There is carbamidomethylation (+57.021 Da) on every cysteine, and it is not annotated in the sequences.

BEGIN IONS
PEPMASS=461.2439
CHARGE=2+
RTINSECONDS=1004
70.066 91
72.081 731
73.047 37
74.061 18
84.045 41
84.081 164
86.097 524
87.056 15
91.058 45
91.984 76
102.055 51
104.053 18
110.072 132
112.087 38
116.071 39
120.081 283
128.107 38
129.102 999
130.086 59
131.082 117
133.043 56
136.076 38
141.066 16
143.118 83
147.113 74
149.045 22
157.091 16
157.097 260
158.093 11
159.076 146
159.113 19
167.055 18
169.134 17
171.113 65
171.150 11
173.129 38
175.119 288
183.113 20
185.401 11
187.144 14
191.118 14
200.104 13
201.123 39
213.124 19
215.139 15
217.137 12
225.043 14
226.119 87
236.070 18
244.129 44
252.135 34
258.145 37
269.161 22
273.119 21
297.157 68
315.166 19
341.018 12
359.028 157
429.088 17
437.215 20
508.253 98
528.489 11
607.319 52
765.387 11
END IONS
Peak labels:
175.119	y1+ +R
437.215	y3+ +FD
508.253	y4+ +A
607.319	y5+ +V
765.387	y7+ +SA
157.097	b2+ +GV
244.129	b3+ +S
315.166	b4+ +A
158.093	y1-NH3+
273.119	y2-NH3+
226.119	b3-H2O+
297.157	b4-H2O+
129.102	a2+
131.082	int. SA-CO
141.066	int. SA-H2O
143.118	int. AV-CO
159.076	int. SA
171.113	int. AV
258.145	int. VSA
72.081	V immonium
112.087	R-NH3 immonium
120.081	F immonium
Putative peptide: GVSAVAFDR
Conf.: 99%
Modified residues: none
Molecular formula: C40H64N12O13
Calculated monoisotopic mass: 920.4716 Da
Cleavages seen: 6 of 8
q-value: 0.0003
Protein match: Large ribosomal subunit protein uL18 (rplR, A0A191W6I2)
Observed mass: 920.473 Da
Order not fixed by the main ion series: G1-V2, F7-D8

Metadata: Sample organism: Vibrio anguillarum. Protease for the digest: trypsin. Which instrument and fragmentation? Q Exactive and HCD.